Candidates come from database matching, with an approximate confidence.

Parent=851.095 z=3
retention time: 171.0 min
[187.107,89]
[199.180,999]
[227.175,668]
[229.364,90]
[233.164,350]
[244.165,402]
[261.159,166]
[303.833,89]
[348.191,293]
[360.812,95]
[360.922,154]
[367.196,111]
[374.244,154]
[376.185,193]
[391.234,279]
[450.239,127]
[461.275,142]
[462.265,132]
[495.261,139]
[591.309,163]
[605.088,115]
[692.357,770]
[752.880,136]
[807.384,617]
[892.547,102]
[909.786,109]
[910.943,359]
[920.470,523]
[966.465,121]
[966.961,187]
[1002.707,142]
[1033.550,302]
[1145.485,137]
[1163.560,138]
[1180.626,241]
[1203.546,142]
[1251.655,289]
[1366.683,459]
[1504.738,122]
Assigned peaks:
y4	462.265
y5 +E	591.309
y6 +T	692.357
y7 +D	807.384
y8 +I	920.470
y9 +L	1033.550
y10 +F	1180.626
y11 +A	1251.655
y12 +D	1366.683
y16^2	910.943
b2 +LL	227.175
b3 +F	374.244
y17-H2O^2	966.465
a2	199.180
internal VS	187.107
internal LF-CO	233.164
internal LF	261.159
internal FLD	376.185
y17-H2O^2 13C	966.961
Peptide call: LLFLDEPYGHDAFLIDTETVSR - 0.99
Mods: none | Molecular formula: C117H175N27O37 | Calculated mass: 2550.2642 Da | Explained intensity: 69% | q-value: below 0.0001 | Taxon: Chlorobaculum tepidum | Precursor neutral mass: 2550.263 Da | Residues whose order the peaks leave open: L4-E6, P7-H10, T19-R22

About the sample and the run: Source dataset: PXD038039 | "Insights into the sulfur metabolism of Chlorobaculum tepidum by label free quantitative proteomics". Origin (species): Chlorobaculum tepidum TLS. The sample: material: whole cell lysate; time: 40 hours post incubation. Digestion was done with trypsin. Fragmented by HCD.